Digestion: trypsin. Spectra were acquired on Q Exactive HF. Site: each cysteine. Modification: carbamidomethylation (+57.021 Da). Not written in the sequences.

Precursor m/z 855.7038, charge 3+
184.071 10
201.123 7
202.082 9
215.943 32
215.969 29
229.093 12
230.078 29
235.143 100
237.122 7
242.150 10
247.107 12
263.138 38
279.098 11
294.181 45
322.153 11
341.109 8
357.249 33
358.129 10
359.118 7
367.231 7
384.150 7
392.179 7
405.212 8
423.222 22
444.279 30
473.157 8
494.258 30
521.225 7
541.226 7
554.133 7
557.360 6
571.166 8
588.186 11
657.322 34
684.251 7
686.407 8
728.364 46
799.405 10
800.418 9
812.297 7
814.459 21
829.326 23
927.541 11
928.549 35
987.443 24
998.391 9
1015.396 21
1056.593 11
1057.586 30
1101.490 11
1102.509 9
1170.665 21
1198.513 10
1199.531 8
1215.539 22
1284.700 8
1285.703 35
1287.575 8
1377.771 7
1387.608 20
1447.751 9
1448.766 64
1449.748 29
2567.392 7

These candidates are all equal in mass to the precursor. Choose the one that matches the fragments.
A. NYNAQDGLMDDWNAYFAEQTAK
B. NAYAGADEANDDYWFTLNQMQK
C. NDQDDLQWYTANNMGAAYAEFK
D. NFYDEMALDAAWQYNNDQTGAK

Choose C, NDQDDLQWYTANNMGAAYAEFK.

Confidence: confident, 99%
Peak identities: {"a2": 202.08, "b2": 230.08, "y2": 294.18, "b3-NH3": 341.11, "b3": 358.13, "int. DQD": 359.12, "y3-H2O": 405.21, "y3": 423.22, "b4": 473.16, "y4": 494.26, "b5-NH3": 571.17, "b5": 588.19, "y5": 657.32, "b6-NH3": 684.25, "y6": 728.36, "y7": 799.41, "b7-NH3": 812.30, "b7": 829.33, "y9": 987.44, "b8-NH3": 998.39, "b8": 1015.40, "y10": 1101.49, "y11-NH3": 1198.51, "y11": 1215.54, "y13": 1387.61}
Probable co-eluting peptide: YVYDLEIQELSPLK, 2+, precursor 855.45. Ions: b2 263.14, y3 357.25, y4 444.28, b4 541.23, y5 557.36, y6 686.41, y7 814.46, y8 927.54, y9 1056.59, y11 1284.70, y12 1447.75